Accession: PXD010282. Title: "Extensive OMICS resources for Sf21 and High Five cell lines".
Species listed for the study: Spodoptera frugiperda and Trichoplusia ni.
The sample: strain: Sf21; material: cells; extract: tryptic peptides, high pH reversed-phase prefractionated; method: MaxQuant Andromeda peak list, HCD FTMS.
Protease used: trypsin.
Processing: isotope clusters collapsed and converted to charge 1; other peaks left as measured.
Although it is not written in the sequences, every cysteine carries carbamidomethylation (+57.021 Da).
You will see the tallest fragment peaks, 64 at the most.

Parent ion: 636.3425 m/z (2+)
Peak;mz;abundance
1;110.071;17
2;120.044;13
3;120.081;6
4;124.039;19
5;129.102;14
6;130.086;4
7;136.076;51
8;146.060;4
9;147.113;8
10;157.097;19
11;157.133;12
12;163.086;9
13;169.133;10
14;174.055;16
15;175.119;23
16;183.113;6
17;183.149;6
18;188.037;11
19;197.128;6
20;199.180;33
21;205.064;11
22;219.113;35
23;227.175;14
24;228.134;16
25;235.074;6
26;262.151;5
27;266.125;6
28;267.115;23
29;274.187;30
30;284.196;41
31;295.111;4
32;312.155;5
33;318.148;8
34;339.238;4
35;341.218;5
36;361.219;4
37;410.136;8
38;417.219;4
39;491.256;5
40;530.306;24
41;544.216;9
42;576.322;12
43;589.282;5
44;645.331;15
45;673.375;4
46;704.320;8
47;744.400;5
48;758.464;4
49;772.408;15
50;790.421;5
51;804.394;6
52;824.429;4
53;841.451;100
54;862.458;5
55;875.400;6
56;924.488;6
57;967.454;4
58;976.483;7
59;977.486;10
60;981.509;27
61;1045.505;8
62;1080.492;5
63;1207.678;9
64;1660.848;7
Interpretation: ILGM[+15.9949]PVDLQNR - confident, 99%
Calculated mass: 1270.6704 Da | Precursor mass error: +0.1 ppm | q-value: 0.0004 | Neutral mass: 1270.670 Da
Fragment assignments:
y1+: 175.119
y3+: 417.219
y4+: 530.306
y5+: 645.331
y6+: 744.400
y7+: 841.451
y9+: 1045.505
b2+: 227.175
b3+: 284.196
y7-NH3+: 824.429
y8-CH4SO+: 924.488
y9-CH4SO+: 981.509
a2+: 199.180
int PVD: 312.155
int LGM[+15.9949]: 318.148